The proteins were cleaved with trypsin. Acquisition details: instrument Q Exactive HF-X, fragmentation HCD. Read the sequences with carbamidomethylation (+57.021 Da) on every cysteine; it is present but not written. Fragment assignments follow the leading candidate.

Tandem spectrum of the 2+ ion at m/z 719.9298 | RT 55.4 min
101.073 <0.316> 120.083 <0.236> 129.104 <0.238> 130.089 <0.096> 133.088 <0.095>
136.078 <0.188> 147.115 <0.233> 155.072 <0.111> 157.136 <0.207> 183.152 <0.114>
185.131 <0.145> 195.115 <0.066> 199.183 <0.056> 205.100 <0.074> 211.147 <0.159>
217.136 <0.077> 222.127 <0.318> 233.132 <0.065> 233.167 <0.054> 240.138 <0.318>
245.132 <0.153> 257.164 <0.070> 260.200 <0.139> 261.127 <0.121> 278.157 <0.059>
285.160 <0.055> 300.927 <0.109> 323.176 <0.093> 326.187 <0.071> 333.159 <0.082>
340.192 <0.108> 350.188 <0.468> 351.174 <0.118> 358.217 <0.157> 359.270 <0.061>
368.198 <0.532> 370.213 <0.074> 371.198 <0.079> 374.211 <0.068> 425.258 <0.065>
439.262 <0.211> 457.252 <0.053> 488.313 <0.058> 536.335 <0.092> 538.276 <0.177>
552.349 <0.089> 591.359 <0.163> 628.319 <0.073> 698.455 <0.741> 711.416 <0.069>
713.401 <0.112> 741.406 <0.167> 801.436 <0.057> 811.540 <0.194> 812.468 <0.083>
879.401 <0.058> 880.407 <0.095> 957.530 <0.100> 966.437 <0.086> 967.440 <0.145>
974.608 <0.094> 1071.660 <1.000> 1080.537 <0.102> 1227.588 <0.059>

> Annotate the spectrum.
y1 at 147.115 | y2 at 260.200 | y3 at 359.270 | y4 at 488.313 | y6 at 698.455 | y7 at 811.540 | y8 at 974.608 | y9 at 1071.660 | y9^2 at 536.335 | b2 at 240.138 | b3 at 368.198 | b5 at 628.319 | b6 at 741.406 | y1-H2O at 129.104 | y1-NH3 at 130.089 | y10-H2O^2 at 591.359 | b2-H2O at 222.127 | b3-H2O at 350.188 | b3-NH3 at 351.174 | prec-NH3^2 at 711.416 | internal LP-CO at 183.152 | internal LP at 211.147 | internal PY-CO at 233.132 | internal KQ at 257.164 | internal PY at 261.127 | internal PLE at 340.192 | internal PYL at 374.211 | internal PLEV at 439.262 | internal PLEVI at 552.349 | internal PYLPLE at 713.401 | immonium Q at 101.073 | immonium Y at 136.078

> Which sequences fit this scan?
(pyro)-QKQPYLPLEVIK - very strong, 99%

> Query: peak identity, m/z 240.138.
m/z 240.138 = b2; the first 2 residues (QK), charge 1+.